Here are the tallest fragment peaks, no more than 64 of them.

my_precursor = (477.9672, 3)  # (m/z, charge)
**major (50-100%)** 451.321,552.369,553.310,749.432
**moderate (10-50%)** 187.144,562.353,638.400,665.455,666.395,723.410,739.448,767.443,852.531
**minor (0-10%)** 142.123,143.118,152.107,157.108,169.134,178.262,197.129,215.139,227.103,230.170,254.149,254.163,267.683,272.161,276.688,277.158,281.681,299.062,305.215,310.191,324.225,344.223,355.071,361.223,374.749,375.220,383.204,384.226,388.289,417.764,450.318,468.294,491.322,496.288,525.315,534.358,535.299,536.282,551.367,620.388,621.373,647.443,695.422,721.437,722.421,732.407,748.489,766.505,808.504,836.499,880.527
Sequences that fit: {"RPELGITLTK[+304.2071]": "99%"}
Mods: a TMTpro tag on K10; Elemental formula: C58[13C]7H115N15[15N]2O18; Calculated mass: 1430.8782 Da; Share of listed intensity explained: 85%; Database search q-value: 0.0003; Protein: Glycogenin-1 (Gyg1, Q9R062); Species: Mus musculus; Observed mass: 1430.880 Da; Order not shown by the fragments: none
Fragment annotation: int(IT-CO) at 187.14; int(IT-H2O) at 197.13; int(IT) at 215.14; int(PE) at 227.10; int(GIT-H2O) at 254.15; b2 at 254.16; y2-H2O²⁺ at 267.68; int(GIT) at 272.16; y2²⁺ at 276.69; b5²⁺ at 277.16; intact tag at 305.22; y3-H2O²⁺ at 324.23; y4-H2O²⁺ at 374.75; b7-H2O²⁺ at 375.22; b3 at 383.20; b7²⁺ at 384.23; y1 at 451.32; a4 at 468.29; b4 at 496.29; a5 at 525.32; y2-H2O at 534.36; b5-H2O at 535.30; b5-NH3 at 536.28; y2 at 552.37; b5 at 553.31; y9²⁺ at 638.40; y3-H2O at 647.44; y3 at 665.46; b6 at 666.40; a7 at 739.45; y4-H2O at 748.49; b7-H2O at 749.43; y4 at 766.51; b7 at 767.44; a8 at 852.53; b8 at 880.53

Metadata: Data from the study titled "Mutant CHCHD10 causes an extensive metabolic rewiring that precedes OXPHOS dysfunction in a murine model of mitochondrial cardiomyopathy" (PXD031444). Sample species: Mus musculus. Sample details: material: heart. enzyme=trypsin. Fragment spectra were generated by HCD and measured on Orbitrap Fusion Lumos.